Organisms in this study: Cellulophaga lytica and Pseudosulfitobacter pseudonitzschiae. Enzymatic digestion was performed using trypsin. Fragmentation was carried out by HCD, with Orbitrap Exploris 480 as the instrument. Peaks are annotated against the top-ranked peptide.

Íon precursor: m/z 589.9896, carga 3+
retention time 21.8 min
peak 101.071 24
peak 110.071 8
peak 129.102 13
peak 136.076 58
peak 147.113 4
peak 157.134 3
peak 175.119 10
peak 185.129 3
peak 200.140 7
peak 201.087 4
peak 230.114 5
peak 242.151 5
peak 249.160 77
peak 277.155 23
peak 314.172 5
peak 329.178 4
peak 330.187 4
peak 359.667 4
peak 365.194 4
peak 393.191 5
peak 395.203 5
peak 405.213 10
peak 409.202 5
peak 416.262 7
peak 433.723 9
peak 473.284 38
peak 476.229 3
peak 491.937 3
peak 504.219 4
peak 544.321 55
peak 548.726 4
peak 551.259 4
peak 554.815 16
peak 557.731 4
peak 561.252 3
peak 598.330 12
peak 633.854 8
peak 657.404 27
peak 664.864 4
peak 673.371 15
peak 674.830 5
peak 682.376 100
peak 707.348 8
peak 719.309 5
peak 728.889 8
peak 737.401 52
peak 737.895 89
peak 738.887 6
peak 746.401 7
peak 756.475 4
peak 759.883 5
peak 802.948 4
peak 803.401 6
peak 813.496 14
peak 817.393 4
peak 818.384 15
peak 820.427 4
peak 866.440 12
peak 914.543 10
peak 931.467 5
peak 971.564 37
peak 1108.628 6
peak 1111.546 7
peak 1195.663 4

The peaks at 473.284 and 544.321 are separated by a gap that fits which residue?
Gap 71.037: alanine (A), residue mass 71.037.

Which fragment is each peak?
175.119 y1 +R
416.262 y4 +GAL
473.284 y5 +G
544.321 y6 +A
657.404 y7 +I
756.475 y8 +V
813.496 y9 +G
914.543 y10 +T
971.564 y11 +G
1108.628 y12 +H
554.815 y12^2
1195.663 y13 +S
598.330 y13^2
633.854 y14^2 +A
682.376 y15^2 +P
746.401 y16^2 +Q
802.948 y17^2 +I
277.155 b2 +YI
405.213 b3 +Q
1111.546 b11
673.371 y15-H2O^2
737.401 y16-H2O^2
737.895 y16-NH3^2
249.160 a2
157.134 internal-IA-CO
185.129 internal-IA
242.151 internal-IQ
393.191 internal-PASH
551.259 internal-PASHGT
101.071 imm Q
110.071 imm H
136.076 imm Y

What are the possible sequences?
{"YIQPASHGTGVIAGGALR": "almost certain"}